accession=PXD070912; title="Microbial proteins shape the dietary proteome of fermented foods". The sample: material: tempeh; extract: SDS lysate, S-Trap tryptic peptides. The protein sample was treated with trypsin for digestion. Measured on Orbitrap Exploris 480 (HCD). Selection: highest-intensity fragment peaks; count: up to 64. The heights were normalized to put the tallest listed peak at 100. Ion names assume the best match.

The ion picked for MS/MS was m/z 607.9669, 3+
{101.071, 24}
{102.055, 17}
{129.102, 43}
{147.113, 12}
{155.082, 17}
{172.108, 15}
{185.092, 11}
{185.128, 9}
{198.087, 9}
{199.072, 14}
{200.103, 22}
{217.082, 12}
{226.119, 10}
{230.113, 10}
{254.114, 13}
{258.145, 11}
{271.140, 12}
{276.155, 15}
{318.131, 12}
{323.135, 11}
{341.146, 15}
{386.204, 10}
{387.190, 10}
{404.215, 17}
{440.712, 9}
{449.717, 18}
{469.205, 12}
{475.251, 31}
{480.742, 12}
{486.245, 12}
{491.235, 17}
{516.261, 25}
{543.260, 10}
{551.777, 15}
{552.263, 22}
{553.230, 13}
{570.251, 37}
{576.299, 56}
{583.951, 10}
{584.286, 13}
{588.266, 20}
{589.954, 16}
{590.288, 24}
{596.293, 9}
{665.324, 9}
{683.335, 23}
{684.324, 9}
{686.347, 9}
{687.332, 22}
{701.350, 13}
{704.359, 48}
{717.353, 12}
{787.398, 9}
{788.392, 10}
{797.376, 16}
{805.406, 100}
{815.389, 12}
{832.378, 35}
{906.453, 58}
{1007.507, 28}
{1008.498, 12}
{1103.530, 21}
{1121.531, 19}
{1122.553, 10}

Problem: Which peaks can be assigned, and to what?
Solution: 147.113 (y1), 276.155 (y2), 404.215 (y3), 475.251 (y4), 576.299 (y5), 704.359 (y6), 805.406 (y7), 906.453 (y8), 1007.507 (y9), 200.103 (b2), 271.140 (b3), 588.266 (b6), 701.350 (b7), 815.389 (b8), 129.102 (y1-H2O), 258.145 (y2-H2O), 386.204 (y3-H2O), 387.190 (y3-NH3), 686.347 (y6-H2O), 687.332 (y6-NH3), 787.398 (y7-H2O), 1103.530 (y10-H2O), 254.114 (b3-NH3), 341.146 (b4-NH3), 469.205 (b5-H2O), 570.251 (b6-H2O), 683.335 (b7-H2O), 684.324 (b7-NH3), 797.376 (b8-H2O), 101.071 (a1), 172.108 (a2), 199.072 (SE-H2O internal), 217.082 (SE internal), 230.113 (TQ internal), 318.131 (SET internal), 102.055 (immonium E)

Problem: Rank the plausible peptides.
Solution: QAASETLNTTTQTAQEK
Assignment confidence: 99%
Next best: -

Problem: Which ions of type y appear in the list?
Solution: y1, y2, y3, y4, y5, y6, y7, y8 and y9.